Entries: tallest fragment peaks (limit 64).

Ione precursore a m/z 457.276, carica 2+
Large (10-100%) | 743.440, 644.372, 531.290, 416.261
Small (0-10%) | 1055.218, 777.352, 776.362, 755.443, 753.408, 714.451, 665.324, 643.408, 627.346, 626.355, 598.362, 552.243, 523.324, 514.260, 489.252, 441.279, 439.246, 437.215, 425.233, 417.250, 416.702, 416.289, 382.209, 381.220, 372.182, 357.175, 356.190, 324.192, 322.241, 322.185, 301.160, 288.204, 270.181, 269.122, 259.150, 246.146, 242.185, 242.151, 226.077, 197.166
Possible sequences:
1. [Carbamidomethyl]-LVLDQLR (85%)
2. another sequence or form (15%)
Modified residues: carbamidomethylation on the N-terminus; Cleavages seen: 5 of 6; Neutral mass: 912.537 Da; Stretches of unproven order: L6-R7
Peaks accounted for:
644.372  y5+
743.440  y6+
416.261  y3+
531.290  y4+
357.175  int. LDQ
242.185  a2+
270.181  b2+
288.204  y2+
514.260  y4-NH3+
626.355  b5+
627.346  y5-NH3+
242.151  int. QL

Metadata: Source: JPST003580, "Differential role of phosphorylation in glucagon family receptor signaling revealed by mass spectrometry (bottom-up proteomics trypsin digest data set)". The sample was taken from Homo sapiens. Experimental condition: strain: FreeStyle 293-F; material: cells; treatment: vehicle (DMSO); time: 10 min. The proteins had been digested by trypsin.